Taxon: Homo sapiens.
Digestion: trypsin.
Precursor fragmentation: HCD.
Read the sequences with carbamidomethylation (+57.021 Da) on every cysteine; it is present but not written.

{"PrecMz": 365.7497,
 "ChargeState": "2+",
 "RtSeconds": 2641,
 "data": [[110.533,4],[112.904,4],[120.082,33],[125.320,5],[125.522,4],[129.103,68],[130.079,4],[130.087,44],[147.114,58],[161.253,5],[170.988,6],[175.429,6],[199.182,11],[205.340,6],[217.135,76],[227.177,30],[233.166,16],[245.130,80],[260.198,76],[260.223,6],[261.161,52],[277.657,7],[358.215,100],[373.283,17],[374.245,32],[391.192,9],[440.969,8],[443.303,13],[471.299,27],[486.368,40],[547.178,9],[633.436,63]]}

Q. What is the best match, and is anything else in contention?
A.
1. PFLIIK (0.95)

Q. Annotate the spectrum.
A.
| m/z | ion |
|---|---|
| 358.215 | b3 |
| 245.130 | b2 |
| 217.135 | a2 |
| 260.198 | y2 |
| 129.103 | y1-H2O |
| 633.436 | y5 |
| 147.114 | y1 |
| 261.161 | int(FL) |
| 130.087 | y1-NH3 |
| 486.368 | y4 |
| 120.082 | imm(F) |
| 374.245 | int(FLI) |
| 227.177 | int(LI) |
| 471.299 | b4 |
| 373.283 | y3 |
| 233.166 | int(FL-CO) |
| 443.303 | a4 |
| 199.182 | int(LI-CO) |

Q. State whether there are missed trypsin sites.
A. Zero.

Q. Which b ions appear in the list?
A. b2, b3 and b4.

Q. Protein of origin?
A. T-complex protein 1 subunit epsilon (CCT5, P48643), residues 15 to 20 (not unique: other genes encoding it, 1).

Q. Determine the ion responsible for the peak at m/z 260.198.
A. m/z 260.198 is labelled y2, which refers to the last 2 residues (IK), charge 1+.